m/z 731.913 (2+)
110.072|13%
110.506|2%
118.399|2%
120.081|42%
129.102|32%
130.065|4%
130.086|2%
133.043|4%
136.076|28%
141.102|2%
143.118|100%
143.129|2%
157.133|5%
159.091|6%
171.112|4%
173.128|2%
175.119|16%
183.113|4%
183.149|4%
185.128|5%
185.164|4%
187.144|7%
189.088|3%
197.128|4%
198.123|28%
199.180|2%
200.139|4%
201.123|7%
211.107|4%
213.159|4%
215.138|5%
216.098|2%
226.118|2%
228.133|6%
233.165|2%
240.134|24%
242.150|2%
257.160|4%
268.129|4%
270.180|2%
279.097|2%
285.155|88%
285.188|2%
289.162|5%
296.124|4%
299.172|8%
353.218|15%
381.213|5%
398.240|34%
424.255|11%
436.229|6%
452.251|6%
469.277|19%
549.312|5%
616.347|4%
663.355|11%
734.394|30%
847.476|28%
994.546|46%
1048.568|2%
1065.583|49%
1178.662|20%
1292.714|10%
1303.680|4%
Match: [Carbamidomethyl]-LNLAFIANLFNR (medium, 70%); none of these (very low, 30%)
Neutral mass: 1461.811 Da
Fragment assignments:
120.08,imm F
143.12,a1
157.13,internal LA-CO
171.11,b1
175.12,y1
185.13,internal LA
200.14,internal NL-CO
228.13,internal NL
257.16,a2
268.13,b2-NH3
285.16,b2
289.16,y2
299.17,internal NLA
381.21,b3-NH3
398.24,b3
436.23,y3
452.25,b4-NH3
469.28,b4
549.31,y4
616.35,b5
663.36,y5
734.39,y6
847.48,y7
994.55,y8
1065.58,y9
1178.66,y10
1292.71,y11

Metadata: The sample material stems from Homo sapiens. Conditions of this sample: strain: LN308 glioblastoma cell line; material: conditioned medium (secretome); medium: serum-free DMEM; extract: ethanol-precipitated proteins, tryptic digest. Digested with trypsin. Spectra from Q Exactive, fragmentation method HCD.